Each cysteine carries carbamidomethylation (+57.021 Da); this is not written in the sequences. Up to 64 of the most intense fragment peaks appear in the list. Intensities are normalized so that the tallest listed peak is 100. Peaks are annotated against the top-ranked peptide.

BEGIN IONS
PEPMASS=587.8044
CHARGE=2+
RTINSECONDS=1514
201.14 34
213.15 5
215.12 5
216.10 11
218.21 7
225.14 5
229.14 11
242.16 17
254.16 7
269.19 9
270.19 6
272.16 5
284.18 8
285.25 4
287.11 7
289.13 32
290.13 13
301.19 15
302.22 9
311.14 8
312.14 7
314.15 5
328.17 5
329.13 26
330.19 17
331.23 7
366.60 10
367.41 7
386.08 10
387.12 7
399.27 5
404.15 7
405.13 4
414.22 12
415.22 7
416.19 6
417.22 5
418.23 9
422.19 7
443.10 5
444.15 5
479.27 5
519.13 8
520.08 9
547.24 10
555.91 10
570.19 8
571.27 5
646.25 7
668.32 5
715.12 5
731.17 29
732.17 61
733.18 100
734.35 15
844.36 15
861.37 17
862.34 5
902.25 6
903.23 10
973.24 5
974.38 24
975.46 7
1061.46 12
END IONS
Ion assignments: 218.21 -> y2, 289.13 -> y3, 418.23 -> y4, 547.24 -> y5, 646.25 -> y6, 733.18 -> y7, 861.37 -> y8, 974.38 -> y9, 201.14 -> b2, 314.15 -> b3, 272.16 -> y3-17, 844.36 -> y8-17, 414.22 -> a4, 734.35 -> y7 isotope, 862.34 -> y8 isotope, 975.46 -> y9 isotope
Candidate sequences:
#1 AEIQSVEEAAK (confident)
Chemical formula: C49H83N13O20
Theoretical neutral mass: 1173.5877 Da
Mass error: +5.5 ppm
Share of listed intensity explained: 40%
Cleavages seen: 8 of 10
Protein: Alkaline phosphatase 3 (phoB, P19405)
Position in protein: 381-391
Species: Bacillus subtilis
Observed mass: 1173.594 Da

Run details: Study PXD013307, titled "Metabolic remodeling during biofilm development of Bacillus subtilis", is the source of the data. The sample was taken from Bacillus subtilis subsp. subtilis NCIB 3610 = ATCC 6051 = DSM 10. Sample conditions: strain: NCIB 3610; material: pellicle biofilm cells; time: 28 h. Cleavage enzyme: trypsin. Fragment ions were generated by HCD. Expect fragment mass errors of up to 0.5 m/z.